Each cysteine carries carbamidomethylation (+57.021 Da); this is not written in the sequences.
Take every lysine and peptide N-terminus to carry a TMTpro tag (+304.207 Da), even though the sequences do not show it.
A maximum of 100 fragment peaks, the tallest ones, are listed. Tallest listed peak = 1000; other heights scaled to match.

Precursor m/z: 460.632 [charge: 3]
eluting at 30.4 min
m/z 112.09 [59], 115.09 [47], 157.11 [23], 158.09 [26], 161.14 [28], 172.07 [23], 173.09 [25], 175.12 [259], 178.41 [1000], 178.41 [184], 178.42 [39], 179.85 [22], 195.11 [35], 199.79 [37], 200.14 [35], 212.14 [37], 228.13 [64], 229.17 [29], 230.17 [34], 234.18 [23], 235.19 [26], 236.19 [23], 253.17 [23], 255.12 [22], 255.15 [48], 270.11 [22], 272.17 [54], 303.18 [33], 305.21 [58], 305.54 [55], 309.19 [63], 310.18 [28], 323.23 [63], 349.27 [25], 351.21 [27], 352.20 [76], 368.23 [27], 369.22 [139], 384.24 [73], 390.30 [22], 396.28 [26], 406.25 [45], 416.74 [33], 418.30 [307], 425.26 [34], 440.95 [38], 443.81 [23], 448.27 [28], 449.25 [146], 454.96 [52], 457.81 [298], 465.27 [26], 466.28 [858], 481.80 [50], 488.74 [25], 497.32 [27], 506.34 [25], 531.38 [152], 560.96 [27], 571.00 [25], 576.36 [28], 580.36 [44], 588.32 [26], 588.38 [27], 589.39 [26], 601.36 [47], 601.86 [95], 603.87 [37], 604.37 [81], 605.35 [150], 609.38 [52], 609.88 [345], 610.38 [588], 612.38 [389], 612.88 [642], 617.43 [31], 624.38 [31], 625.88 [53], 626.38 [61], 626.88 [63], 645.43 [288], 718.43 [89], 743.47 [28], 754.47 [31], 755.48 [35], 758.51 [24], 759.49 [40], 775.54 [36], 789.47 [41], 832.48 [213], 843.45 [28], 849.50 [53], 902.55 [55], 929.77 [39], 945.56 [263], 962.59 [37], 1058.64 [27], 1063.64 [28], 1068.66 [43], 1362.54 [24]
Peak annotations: 175.12: y1, 272.17: y2, 369.22: y3, 466.28: y4, 368.23: y6^2, 849.50: y7, 425.26: y7^2, 962.59: y8, 481.80: y8^2, 418.30: b1, 531.38: b2, 645.43: b3, 758.51: b4, 457.81: b5^2, 506.34: b6^2, 157.11: y1-H2O, 158.09: y1-NH3, 255.15: y2-NH3, 352.20: y3-NH3, 448.27: y4-H2O, 449.25: y4-NH3, 605.35: y5-NH3, 303.18: y5-NH3^2, 718.43: y6-NH3, 832.48: y7-NH3, 416.74: y7-NH3^2, 945.56: y8-NH3, 390.30: a1, 617.43: a3, 454.96: prec-NH3^3, 195.11: int. PP, 200.14: int. LN-CO, 228.13: int. LN, 384.24: int. NIR, 497.32: int. LNIR, 112.09: R-NH3 immonium, 305.21: cleaved tag
Proposed sequence: LLNIRPPPR
Estimated probability: 99%
PTMs: only the fixed ones
Molecular formula: C57[13C]7H111N17[15N]2O14
Theoretical neutral mass: 1378.8733 Da
Share of listed intensity explained: 44%
Protein: NADH dehydrogenase [ubiquinone] iron-sulfur protein 2, mitochondrial (NDUFS2, O75306)
Location: 158-166
Species: Homo sapiens
Neutral mass: 1378.874 Da
Order taken from the database: none

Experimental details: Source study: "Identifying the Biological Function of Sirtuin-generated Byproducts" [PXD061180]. The analysed material came from Homo sapiens. The sample: strain: HCT116; material: cell lysate; extract: soluble fraction after 48-58 °C heat gradient; multiplexed treatments: water control, O-acetyl-ADP-ribose, ADP-ribose, nicotinamide, NAD, AMP (1 mM each). Protein digestion was performed with trypsin. The peptide ions were fragmented by HCD; the mass spectrometer was Orbitrap Fusion Lumos.